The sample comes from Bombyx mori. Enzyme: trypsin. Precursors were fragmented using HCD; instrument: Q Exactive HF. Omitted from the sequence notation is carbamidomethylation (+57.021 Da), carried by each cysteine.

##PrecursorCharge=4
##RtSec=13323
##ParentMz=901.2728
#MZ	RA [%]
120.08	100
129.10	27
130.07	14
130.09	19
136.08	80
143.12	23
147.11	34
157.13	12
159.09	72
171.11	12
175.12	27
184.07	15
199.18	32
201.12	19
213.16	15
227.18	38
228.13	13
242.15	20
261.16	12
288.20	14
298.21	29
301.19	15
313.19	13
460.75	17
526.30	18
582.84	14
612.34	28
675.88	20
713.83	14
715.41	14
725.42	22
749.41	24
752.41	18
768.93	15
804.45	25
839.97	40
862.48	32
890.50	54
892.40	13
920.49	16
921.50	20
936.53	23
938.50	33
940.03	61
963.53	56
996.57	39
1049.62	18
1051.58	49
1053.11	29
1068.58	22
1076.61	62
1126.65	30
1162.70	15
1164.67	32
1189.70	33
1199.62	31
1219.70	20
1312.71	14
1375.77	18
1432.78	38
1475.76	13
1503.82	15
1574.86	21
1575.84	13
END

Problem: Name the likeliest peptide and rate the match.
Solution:
- VHSLEISTAIIWFILVTAASTWLLALAYRNTK, almost certain

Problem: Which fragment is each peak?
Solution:
ion	m/z
immonium F	120.08
immonium Y	136.08
immonium W	159.09
y17^2	940.03
y16^2	890.50
b10	1051.58
y15^2	839.97
y18^2	996.57
y12-17	1432.78
internal-II	227.18
y1	147.11
b9	938.50
b11	1164.67
b15^2	862.48
internal-II-28	199.18
y20^2	1126.65
y19^2	1053.11
internal-AII	298.21
y1-18	129.10
y14^2	804.45
b13^2	749.41
y8	936.53
y12^2	725.42
y28-17^2	1574.86
y21^2	1219.70
b12^2	675.88
internal-SL	201.12
y1-17	130.09
y9	1049.62
y6	752.41
b10^2	526.30
b9-18^2	460.75
b9-18	920.49
y10	1162.70
y13^2	768.93
internal-LV	213.16
b11^2	582.84
internal-FI	261.16
Likely co-fragmented peptide: VAALSLLVSFQVYLMFNFISEAIK (3+, m/z 901.84): b2 171.11, b3 242.15, y8 921.50, y9 1068.58, y10 1199.62, y11 1312.71, y12 1475.76